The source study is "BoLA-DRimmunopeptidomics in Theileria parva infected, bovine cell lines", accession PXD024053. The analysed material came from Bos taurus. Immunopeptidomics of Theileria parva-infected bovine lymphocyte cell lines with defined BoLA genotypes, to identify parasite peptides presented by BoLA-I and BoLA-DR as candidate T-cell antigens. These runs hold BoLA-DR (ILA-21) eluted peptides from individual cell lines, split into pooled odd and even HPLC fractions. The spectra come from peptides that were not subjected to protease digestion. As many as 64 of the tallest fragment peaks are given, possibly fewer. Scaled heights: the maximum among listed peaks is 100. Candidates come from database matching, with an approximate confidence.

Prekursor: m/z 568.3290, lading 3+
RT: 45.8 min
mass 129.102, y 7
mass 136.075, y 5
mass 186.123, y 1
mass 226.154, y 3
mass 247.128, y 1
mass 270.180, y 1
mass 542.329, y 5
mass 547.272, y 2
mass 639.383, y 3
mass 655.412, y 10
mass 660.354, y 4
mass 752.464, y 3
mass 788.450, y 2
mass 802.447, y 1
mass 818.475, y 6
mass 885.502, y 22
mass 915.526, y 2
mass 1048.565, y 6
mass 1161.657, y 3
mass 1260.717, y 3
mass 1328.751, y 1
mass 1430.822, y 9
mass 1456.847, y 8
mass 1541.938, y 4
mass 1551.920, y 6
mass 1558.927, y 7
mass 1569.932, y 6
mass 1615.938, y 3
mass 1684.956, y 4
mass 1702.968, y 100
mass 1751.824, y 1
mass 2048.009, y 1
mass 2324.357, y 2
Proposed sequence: SGKGLVIYPKIGDKLD - 99%
PTMs: none; Cleavages seen: 13 of 15; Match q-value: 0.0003; Protein: Ephrin-B1 (EFNB1, A0A3Q1MMC0); Position in protein: 46-61
Matched peaks:
- 247.13: y2
- 547.27: y5
- 660.35: y6
- 788.45: y7
- 885.50: y8
- 1048.57: y9
- 1161.66: y10
- 1260.72: y11
- 1430.82: y13
- 1558.93: y14
- 1615.94: y15
- 542.33: b6
- 655.41: b7
- 818.48: b8
- 915.53: b9
- 1328.75: b13
- 1456.85: b14
- 1569.93: b15
- 1551.92: b15-H2O
- 1541.94: a15
- 1702.97: precursor
- 186.12: internal GK
- 226.15: internal PK
- 270.18: internal GLV
- 639.38: internal PKIGDK
- 136.08: imm Y